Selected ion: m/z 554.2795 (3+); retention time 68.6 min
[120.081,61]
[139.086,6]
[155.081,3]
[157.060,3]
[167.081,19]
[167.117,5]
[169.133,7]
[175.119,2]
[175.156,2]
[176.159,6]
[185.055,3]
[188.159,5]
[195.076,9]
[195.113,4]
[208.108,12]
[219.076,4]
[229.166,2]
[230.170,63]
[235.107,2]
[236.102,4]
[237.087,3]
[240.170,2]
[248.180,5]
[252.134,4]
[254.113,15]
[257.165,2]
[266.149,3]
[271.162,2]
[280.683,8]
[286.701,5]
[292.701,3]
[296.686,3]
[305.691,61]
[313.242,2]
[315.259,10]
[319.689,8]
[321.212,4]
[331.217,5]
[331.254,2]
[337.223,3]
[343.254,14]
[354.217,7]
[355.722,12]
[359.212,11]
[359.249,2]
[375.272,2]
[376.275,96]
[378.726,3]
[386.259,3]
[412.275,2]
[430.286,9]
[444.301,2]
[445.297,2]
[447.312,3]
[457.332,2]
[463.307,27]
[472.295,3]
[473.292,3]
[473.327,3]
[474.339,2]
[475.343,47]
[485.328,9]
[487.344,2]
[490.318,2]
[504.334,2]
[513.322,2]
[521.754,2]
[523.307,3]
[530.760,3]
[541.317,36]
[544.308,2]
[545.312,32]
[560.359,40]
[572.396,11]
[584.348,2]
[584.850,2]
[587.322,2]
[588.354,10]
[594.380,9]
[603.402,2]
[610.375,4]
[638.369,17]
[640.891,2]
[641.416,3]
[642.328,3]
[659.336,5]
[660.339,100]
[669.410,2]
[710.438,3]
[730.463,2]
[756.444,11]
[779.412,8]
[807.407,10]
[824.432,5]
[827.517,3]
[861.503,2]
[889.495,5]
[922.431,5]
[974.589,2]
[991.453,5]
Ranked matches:
  (+229.16)-LSDDFDS(+79.97)PVK(+229.16) (0.99)
Elemental formula: C65[13C]8H116N13[15N]2O26P
Monoisotopic mass: 1659.8163 Da
Mass error: +0.2 ppm
Share of listed intensity explained: 51%
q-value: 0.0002
Observed mass: 1659.817 Da
Stretches of unproven order: none
Identified fragments:
120.081 → immonium F
230.170 → tag ion
286.701 → y3²⁺
315.259 → a1
321.212 → y4-H3PO4²⁺
343.254 → b1
359.249 → y1-NH3
376.275 → y1
378.726 → y5-H3PO4²⁺
412.275 → b2-H2O
430.286 → b2
457.332 → y2-H2O
475.343 → y2
545.312 → b3
572.396 → y3
641.416 → y4-H3PO4
642.328 → b4-H2O
660.339 → b4
756.444 → y5-H3PO4
779.412 → a5
807.407 → b5
922.431 → b6
991.453 → b7-H3PO4

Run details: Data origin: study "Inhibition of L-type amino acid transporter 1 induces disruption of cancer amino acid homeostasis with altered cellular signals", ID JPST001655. Sample origin: Homo sapiens. Conditions of this sample: material: biliary tract cancer cells; strain: KKU-213; time: 30 min; extract: Fe(III)-IMAC phosphopeptide enrichment. Digest: trypsin. The instrument in this experiment was Q Exactive.